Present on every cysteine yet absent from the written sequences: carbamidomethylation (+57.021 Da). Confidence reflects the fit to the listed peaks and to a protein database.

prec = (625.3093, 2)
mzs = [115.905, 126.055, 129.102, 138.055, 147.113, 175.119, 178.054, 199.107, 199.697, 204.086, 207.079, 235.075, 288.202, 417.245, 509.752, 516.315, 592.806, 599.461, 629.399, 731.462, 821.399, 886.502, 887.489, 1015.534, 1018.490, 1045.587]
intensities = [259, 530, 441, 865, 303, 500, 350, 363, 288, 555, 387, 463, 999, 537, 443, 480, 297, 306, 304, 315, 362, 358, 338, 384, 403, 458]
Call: M[Oxidation]SEEQLVELR
Confidence in the match: secure, 99%
PTMs: oxidation on M1; Theoretical neutral mass: 1248.6020 Da; Share of listed intensity explained: 39%; Backbone bonds with an ion: 7 of 9; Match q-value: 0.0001; From protein: Spermatogenesis-associated serine-rich protein 2 (Spats2, Q8K1N4); Protein positions: 323-332
Peak identities:
288.202: y2
417.245: y3
175.119: y1
516.315: y4
235.075: b2
207.079: a2
1015.534: y8
886.502: y7
629.399: y5

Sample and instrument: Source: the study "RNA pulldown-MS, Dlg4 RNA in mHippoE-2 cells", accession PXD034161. The sample is from Mus musculus. The sample: strain: mHippoE-2; material: hippocampal cell line lysate; extract: RNA pulldown, streptavidin-agarose, biotin elution. Proteolysis: trypsin. Source instrument: Q Exactive HF.